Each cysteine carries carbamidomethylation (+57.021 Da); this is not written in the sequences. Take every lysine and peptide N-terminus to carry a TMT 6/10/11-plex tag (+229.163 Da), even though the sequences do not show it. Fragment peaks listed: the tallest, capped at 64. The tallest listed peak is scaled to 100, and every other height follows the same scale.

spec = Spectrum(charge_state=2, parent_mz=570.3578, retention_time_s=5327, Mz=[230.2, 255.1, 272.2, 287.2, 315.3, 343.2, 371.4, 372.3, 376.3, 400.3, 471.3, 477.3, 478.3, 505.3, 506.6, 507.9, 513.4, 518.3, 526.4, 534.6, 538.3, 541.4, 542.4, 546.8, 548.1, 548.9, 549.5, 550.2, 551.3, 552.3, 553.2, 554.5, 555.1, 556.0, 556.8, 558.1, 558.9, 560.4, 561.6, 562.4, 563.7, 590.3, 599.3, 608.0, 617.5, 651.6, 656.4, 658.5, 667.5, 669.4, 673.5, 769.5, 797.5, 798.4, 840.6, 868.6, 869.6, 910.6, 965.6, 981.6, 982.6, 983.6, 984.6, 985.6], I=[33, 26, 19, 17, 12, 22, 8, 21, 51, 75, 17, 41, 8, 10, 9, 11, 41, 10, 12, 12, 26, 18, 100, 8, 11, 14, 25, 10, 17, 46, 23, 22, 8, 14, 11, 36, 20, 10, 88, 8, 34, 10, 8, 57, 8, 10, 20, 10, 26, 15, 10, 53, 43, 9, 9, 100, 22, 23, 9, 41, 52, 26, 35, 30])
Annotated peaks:
- y2 +PR, 272.2
- y3 +V, 371.4
- y5 +GL, 541.4
- y6 +Q, 669.4
- y7 +Q, 797.5
- b1 +L, 343.2
- b2 +Q, 471.3
- b3 +Q, 599.3
- b4 +G, 656.4
- b5 +L, 769.5
- b6 +V, 868.6
- b7 +P, 965.6
- y2-NH3, 255.1
- a1, 315.3
- parent-H2O++, 561.6
- y7 M+1, 798.4
- b6 M+1, 869.6
Likeliest peptide: LQQGLVPR
Reliability: 99%
Precursor mass error: -1.3 ppm
Bond coverage: 7 of 7
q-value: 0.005
From protein: Protein unc-93 homolog B1 (Unc93b1, Q8VCW4)
Precursor neutral mass: 1138.701 Da
Order not fixed by the main ion series: none

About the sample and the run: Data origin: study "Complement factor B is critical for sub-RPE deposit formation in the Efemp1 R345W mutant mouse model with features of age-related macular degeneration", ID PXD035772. Species sampled: Mus musculus. The sample was digested using trypsin. Setup: Orbitrap Fusion Lumos, CID. The fragment scans are low resolution (about ±0.5 m/z).